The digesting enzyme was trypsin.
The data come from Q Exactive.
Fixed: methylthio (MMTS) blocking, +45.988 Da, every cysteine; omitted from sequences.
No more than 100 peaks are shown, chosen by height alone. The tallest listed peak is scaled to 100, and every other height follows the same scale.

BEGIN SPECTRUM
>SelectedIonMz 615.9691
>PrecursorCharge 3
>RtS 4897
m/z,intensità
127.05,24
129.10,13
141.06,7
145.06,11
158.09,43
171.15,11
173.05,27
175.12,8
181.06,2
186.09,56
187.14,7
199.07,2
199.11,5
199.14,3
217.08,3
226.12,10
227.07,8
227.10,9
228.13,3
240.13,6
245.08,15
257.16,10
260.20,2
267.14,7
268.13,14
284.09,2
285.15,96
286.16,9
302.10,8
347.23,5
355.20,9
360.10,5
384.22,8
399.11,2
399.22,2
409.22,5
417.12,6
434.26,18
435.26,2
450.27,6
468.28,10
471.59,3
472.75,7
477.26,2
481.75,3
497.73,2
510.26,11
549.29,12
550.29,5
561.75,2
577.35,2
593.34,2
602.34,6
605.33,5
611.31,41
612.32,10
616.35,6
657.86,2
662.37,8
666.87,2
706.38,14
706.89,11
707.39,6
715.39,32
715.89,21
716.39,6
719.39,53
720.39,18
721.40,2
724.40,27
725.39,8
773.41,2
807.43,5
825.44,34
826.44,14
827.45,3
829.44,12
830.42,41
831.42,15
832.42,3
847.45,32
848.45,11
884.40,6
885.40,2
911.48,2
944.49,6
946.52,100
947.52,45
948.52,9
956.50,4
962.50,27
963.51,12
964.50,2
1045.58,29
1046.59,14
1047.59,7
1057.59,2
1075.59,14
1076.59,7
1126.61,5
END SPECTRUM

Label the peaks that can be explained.
y1	175.12
y3	409.22
y4	510.26
y5	611.31
y6	724.40
y7	825.44
y8	962.50
y8^2	481.75
y9	1075.59
y10^2	602.34
y11^2	666.87
y12^2	715.39
b2	173.05
b3	302.10
b4	417.12
b8	884.40
b10^2	561.75
y1-NH3	158.09
y6-H2O	706.38
y7-H2O	807.43
y8-H2O	944.49
y8-H2O^2	472.75
y10-H2O^2	593.34
y11-H2O^2	657.86
b3-H2O	284.09
b4-H2O	399.11
a2	145.06
int(PEK)	355.20
int(DED)	360.10
int(PEKL)	468.28
int(PEKLH)	605.33
y5 isotope	612.32
y6-H2O isotope	707.39
y12^2 isotope	715.89
y12^2 2nd isotope	716.39
y6 isotope	725.39
y7 isotope	826.44
y7 2nd isotope	827.45
b8 isotope	885.40
y8 isotope	963.51
y9 isotope	1076.59

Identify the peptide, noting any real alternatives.
GDEDPEKLHTLTTSFR
Posterior probability: 0.99
Not ruled out: nothing close
Probably mixed in: NAVVQGIDSSLK/2 at m/z 615.84, with b2 186.09, y2 260.20, b3 285.15, y3 347.23, b4 384.22, y4 434.26, y5 549.29, y6 662.37, y7 719.39, y8 847.45, y9 946.52, y10 1045.58